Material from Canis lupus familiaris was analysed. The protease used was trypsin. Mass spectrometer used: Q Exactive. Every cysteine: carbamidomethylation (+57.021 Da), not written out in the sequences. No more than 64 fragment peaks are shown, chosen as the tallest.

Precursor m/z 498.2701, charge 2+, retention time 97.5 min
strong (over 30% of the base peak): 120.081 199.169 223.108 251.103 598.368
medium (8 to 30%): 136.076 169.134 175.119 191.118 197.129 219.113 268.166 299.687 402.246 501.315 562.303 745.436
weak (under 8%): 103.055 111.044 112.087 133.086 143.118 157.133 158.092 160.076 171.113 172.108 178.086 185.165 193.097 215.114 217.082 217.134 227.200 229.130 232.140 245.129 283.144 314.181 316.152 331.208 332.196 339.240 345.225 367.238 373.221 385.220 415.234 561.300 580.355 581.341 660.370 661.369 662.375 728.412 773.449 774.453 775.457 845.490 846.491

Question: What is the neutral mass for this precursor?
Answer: 994.526 Da; that is (m/z − 1.00728) times 2.

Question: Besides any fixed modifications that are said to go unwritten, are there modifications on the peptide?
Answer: No, there is none to report.

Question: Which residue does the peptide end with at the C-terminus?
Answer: Arginine, symbol R.

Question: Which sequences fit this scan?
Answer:
  SYFPVAVGR [confident, 99%]

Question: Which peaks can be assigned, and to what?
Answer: 112.087 is imm(R-NH3); 120.081 is imm(F); 136.076 is imm(Y); 143.118 is internal VA-CO; 158.092 is y1-NH3; 169.134 is internal PV-CO; 171.113 is internal VA; 175.119 is y1; 197.129 is internal PV; 215.114 is y2-NH3; 217.134 is internal FP-CO; 223.108 is a2; 232.140 is y2; 245.129 is internal FP; 251.103 is b2; 268.166 is internal PVA; 299.687 is y6^2; 314.181 is y3-NH3; 331.208 is y3; 373.221 is y7^2; 385.220 is y4-NH3; 402.246 is y4; 415.234 is internal FPVA; 501.315 is y5; 581.341 is y6-NH3; 598.368 is y6; 728.412 is y7-NH3; 745.436 is y7

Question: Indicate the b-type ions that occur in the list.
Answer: b2.